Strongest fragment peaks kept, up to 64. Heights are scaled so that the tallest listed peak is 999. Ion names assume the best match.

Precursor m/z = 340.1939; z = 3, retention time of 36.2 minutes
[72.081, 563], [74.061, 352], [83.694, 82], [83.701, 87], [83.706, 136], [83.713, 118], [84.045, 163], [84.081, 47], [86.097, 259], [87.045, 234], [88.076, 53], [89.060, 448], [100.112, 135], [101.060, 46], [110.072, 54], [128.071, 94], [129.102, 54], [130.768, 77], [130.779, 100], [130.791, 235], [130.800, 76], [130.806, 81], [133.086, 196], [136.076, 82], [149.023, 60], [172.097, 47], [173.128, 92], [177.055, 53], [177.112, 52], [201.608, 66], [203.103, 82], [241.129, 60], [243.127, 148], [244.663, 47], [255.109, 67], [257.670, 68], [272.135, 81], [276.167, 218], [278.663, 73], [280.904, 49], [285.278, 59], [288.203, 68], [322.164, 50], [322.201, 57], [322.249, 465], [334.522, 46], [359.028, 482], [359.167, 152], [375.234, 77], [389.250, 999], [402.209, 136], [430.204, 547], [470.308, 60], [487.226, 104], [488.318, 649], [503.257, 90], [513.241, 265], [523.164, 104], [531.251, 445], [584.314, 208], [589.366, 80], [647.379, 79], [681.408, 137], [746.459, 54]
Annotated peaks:
* 288.203 = y2 +RL
* 389.250 = y3 +T
* 488.318 = y4 +V
* 244.663 = y4++
* 589.366 = y5 +T
* 272.135 = b2 +DR
* 359.167 = b3 +S
* 430.204 = b4 +A
* 531.251 = b5 +T
* 470.308 = y4-H2O
* 255.109 = b2-NH3
* 513.241 = b5-H2O
* 402.209 = a4
* 503.257 = a5
* 72.081 = immonium V
* 74.061 = immonium T
* 86.097 = immonium L/I
Candidate: DRSATVTRL
How sure: 99%
Could also be: none
Intensity explained: 47%
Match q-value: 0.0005
From protein: Plectin (PLEC, Q15149)
Measured neutral mass: 1017.560 Da
Order not fixed by the main ion series: D1-R2, R8-L9

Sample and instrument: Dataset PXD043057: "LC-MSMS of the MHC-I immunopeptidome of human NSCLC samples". The origin of the sample is Homo sapiens. Was there a digestion step? No, the peptides were measured without protease treatment. Mass spectrometer used: orbitrap.